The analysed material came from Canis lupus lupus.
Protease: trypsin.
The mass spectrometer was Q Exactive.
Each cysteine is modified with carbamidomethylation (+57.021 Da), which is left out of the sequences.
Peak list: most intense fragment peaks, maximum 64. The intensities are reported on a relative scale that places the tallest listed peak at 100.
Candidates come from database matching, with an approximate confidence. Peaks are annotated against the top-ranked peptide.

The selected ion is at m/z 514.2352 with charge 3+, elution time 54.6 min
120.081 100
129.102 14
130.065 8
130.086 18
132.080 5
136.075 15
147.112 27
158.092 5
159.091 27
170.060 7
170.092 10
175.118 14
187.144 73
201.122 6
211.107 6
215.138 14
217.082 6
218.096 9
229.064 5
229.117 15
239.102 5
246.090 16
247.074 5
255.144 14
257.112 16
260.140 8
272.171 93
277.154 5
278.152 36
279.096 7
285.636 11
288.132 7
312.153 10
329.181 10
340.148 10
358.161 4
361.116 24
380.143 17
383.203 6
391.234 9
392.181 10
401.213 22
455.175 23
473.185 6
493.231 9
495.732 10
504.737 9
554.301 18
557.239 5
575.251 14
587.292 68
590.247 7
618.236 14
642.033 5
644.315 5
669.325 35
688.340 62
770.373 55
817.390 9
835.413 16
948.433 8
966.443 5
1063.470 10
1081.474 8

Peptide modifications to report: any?
Nope.

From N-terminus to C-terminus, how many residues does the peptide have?
Its length is 12 residues.

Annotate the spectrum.
  175.12 y1
  272.17 y2
  401.21 y3
  587.29 y4
  688.34 y5
  835.41 y6
  966.44 y7
  1081.47 y8
  215.14 b2
  329.18 b3
  575.25 b5
  158.09 y1-NH3
  255.14 y2-NH3
  383.20 y3-H2O
  285.64 y4-NH3²⁺
  817.39 y6-H2O
  948.43 y7-H2O
  1063.47 y8-H2O
  312.15 b3-NH3
  557.24 b5-H2O
  187.14 a2
  218.10 internal NM-CO
  246.09 internal NM
  247.07 internal MD
  260.14 internal TW-CO
  288.13 internal TW
  361.12 internal NMD
  120.08 Imm-F
  159.09 Imm-W

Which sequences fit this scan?
1) TLNMDMFTWEPR [99%]